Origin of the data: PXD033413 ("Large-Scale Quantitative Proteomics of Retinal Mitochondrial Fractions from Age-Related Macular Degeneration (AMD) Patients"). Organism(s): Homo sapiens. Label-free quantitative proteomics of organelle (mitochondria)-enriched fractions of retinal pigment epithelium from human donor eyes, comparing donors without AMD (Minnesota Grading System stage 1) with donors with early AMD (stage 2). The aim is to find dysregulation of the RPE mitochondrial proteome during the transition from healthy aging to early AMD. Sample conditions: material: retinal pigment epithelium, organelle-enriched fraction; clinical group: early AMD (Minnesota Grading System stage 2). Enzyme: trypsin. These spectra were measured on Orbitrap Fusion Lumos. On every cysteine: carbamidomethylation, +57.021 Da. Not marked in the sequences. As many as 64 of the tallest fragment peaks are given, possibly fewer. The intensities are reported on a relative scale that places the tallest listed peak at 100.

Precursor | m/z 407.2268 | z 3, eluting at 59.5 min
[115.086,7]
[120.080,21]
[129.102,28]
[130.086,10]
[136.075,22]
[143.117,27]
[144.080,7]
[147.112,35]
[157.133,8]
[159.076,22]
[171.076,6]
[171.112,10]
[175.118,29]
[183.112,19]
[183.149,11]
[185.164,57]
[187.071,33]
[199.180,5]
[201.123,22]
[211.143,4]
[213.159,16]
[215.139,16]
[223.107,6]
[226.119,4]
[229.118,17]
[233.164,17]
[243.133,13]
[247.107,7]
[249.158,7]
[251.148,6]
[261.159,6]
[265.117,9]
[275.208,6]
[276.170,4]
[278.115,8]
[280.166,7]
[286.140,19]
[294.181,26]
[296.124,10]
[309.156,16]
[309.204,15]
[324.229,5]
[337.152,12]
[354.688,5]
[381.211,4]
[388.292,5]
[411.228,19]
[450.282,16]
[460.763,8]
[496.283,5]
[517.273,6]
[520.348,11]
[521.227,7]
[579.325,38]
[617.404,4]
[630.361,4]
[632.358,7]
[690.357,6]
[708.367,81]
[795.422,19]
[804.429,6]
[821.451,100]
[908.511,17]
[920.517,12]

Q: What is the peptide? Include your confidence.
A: {"LDAVLEEFKR": "near certain"}

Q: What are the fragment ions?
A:
Imm-F	120.080
y1	175.118
a2	201.123
b2	229.118
internal DAV	286.140
y5²⁺	354.688
b4-H2O	381.211
y6²⁺	411.228
y3	450.282
y7²⁺	460.763
y8²⁺	496.283
y4	579.325
y5-H2O	690.357
y5	708.367
y6-NH3	804.429
y6	821.451
y7	920.517

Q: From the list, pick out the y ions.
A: y1, y3, y4, y5, y6, y7 and y8.